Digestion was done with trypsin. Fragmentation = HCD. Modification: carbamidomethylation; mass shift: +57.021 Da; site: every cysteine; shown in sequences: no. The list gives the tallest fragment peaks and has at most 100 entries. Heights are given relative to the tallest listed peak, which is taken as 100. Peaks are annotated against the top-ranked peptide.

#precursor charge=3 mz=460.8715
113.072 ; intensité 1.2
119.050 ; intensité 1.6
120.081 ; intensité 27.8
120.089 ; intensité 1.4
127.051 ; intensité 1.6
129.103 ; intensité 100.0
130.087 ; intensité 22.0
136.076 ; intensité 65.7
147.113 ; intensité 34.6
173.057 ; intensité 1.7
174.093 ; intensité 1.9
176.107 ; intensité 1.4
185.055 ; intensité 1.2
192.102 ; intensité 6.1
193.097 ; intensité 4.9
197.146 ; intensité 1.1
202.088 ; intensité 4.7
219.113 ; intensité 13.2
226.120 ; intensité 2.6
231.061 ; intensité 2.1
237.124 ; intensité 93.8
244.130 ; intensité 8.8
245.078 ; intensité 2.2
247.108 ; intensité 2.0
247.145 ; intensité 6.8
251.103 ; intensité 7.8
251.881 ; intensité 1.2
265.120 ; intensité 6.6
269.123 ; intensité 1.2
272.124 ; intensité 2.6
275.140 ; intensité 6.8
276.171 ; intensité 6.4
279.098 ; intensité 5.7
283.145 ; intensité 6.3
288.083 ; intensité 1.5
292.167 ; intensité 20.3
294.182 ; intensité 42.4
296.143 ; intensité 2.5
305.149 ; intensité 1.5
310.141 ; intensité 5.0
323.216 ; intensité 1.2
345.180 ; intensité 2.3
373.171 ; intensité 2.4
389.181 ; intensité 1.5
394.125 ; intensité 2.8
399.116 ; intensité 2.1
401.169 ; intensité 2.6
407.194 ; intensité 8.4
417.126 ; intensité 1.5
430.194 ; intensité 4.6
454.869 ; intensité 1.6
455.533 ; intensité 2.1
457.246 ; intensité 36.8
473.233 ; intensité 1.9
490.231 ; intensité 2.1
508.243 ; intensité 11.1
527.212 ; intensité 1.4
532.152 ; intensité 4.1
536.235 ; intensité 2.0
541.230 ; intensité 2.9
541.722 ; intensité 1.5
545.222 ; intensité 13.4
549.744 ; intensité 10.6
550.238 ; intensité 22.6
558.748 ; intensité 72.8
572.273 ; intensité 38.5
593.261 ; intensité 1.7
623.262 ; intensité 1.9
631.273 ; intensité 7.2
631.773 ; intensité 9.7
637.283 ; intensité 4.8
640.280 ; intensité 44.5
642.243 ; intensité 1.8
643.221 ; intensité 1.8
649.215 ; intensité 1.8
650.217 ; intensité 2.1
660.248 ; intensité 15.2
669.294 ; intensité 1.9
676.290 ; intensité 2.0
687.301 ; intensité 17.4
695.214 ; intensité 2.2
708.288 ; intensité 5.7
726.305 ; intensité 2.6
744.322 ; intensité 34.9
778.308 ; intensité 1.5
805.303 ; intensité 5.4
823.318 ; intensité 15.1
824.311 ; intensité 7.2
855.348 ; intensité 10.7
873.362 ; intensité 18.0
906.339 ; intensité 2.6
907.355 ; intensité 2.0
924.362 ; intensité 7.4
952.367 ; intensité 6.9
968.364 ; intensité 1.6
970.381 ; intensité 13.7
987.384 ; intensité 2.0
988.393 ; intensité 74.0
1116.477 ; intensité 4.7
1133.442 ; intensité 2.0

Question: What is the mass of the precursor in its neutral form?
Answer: Result 1379.593 Da; calc: (m/z − 1.00728) × 3.

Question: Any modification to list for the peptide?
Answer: Modified: yes (deamidation on N7).

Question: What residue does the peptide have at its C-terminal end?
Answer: Lysine [K].

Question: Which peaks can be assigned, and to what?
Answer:
| m/z | ion |
|---|---|
| 129.10 | y1-H2O |
| 237.12 | a2 |
| 988.39 | y8 |
| 558.75 | y9²⁺ |
| 136.08 | immonium Y |
| 640.28 | y10²⁺ |
| 294.18 | y2 |
| 572.27 | y4 |
| 457.25 | y3 |
| 744.32 | y6 |
| 147.11 | y1 |
| 120.08 | immonium F |
| 550.24 | y9-NH3²⁺ |
| 130.09 | y1-NH3 |
| 292.17 | YK internal |
| 873.36 | y7 |
| 687.30 | y5 |
| 970.38 | y8-H2O |
| 508.24 | b4 |
| 855.35 | y7-H2O |
| 549.74 | y9-H2O²⁺ |
| 631.77 | y10-NH3²⁺ |
| 244.13 | KD internal |
| 407.19 | YKD internal |
| 251.10 | DY-CO internal |
| 924.36 | b8 |
| 631.27 | y10-H2O²⁺ |
| 265.12 | b2 |
| 276.17 | y2-H2O |
| 279.10 | DY internal |
| 310.14 | b5-H2O²⁺ |
| 637.28 | b5 |
| 430.19 | KDEG internal |
| 394.13 | N[Deamidated]DY internal |
| 373.17 | KDE internal |
| 245.08 | DE internal |
| 490.23 | b4-H2O |
| 231.06 | N[Deamidated]D internal |
| 247.11 | b2-H2O |
| 536.24 | YKDE internal |
| 676.29 | b6-H2O |
| 669.29 | y5-H2O |
| 173.06 | GN[Deamidated] internal |
| 454.87 | parent-H2O³⁺ |
| 288.08 | GN[Deamidated]D internal |
| 417.13 | DEGN[Deamidated] internal |

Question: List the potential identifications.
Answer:
1. TYKDEGN[Deamidated]DYFK [confident]

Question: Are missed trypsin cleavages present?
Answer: Yes, 1; the enzyme did not cut after K3.

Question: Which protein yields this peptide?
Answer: Tetratricopeptide repeat protein 4 (TTC4, O95801), residues 81 to 91.

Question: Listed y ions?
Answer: y1, y2, y3, y4, y5, y6, y7, y8, y9 and y10.

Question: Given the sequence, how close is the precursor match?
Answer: The calculated m/z comes out at 460.8700, for an error of +3.3 ppm.